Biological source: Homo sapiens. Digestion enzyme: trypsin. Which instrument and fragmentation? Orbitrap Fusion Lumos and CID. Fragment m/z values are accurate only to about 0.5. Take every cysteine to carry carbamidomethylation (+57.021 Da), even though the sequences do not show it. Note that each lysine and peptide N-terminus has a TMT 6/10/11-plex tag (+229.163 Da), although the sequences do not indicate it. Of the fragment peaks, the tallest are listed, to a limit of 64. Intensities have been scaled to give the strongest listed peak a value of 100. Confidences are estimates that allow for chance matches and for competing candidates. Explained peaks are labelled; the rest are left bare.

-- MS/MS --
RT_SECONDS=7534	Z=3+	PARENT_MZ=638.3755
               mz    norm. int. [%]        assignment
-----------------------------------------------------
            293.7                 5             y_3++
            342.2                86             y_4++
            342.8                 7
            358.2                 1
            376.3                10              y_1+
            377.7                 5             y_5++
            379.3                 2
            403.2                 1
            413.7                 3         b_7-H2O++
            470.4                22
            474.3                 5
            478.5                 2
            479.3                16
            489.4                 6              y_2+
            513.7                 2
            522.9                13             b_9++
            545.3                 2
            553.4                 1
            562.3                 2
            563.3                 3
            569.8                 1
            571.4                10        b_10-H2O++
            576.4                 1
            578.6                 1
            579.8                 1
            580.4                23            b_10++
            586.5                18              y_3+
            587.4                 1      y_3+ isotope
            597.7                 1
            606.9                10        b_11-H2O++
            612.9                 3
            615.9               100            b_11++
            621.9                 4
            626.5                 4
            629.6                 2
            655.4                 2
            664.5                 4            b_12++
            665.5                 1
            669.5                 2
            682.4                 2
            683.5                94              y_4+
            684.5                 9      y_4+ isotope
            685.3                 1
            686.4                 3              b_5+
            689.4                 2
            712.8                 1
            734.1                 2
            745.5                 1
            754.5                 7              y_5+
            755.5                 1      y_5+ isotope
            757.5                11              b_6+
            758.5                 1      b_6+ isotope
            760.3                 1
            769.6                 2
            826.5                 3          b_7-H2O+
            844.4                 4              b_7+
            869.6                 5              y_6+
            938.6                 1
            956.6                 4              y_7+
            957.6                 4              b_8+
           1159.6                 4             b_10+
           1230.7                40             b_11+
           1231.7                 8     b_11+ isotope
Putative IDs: {"QAGSLASLSDAPPLK": "confident"}
Theoretical neutral mass: 1912.1035 Da
Mass error: +0.6 ppm
Source protein: Centrosomal protein 43 (CEP43, O95684)
Position in protein: 276-290
Organism: Homo sapiens
Measured neutral mass: 1912.105 Da
Stretches of unproven order: Q1-L5